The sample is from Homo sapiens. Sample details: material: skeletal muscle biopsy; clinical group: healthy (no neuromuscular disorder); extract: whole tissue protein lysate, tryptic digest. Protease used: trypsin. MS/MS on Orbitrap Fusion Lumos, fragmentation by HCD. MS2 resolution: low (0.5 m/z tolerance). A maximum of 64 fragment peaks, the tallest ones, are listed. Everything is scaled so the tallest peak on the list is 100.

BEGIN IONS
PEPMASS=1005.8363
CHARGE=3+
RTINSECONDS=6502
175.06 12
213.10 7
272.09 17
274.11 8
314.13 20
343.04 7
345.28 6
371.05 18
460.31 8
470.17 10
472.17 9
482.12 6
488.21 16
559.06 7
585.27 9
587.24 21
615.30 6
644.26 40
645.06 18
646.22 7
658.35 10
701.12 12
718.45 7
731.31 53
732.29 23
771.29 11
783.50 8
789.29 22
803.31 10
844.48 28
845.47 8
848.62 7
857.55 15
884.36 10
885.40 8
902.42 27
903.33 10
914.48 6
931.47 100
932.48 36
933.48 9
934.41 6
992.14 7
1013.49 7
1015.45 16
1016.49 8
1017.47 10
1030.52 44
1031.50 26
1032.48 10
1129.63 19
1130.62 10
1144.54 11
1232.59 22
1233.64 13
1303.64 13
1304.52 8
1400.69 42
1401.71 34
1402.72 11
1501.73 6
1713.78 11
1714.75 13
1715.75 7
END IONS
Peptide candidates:
1. MGVEAVMALLEGTPDTPACVVSLSGNQAVR (very strong)
Modifications: none
Theoretical neutral mass: 3014.4875 Da
Share of listed intensity explained: 77%
Cleavages seen: 20 of 29
Protein's organism: Homo sapiens
Fragment ions: 175.06 y1 | 274.11 y2 | 345.28 y3 | 470.17 b5-H2O | 488.21 b5 | 587.24 y5 or b6 | 644.26 y6 | 701.12 y14++ | 718.45 b7 | 731.31 y7 | 732.29 y7 13C | 771.29 b8-H2O | 789.29 b8 | 844.48 y8 | 845.47 y8 13C | 857.55 y17++ | 884.36 b9-H2O | 902.42 b9 | 903.33 b9 13C | 914.48 y9-NH3 | 931.47 y9 | 932.48 y9 13C | 992.14 y20-H2O++ | 1013.49 y10-NH3 | 1015.45 b10 | 1016.49 b10 13C | 1030.52 y10 | 1031.50 y10 13C | 1129.63 y11 | 1130.62 y11 13C | 1144.54 b11 | 1232.59 y12 | 1233.64 y12 13C | 1303.64 y13 | 1304.52 y13 13C | 1400.69 y14 | 1401.71 y14 13C | 1501.73 y15 | 1713.78 y17 | 1714.75 y17 13C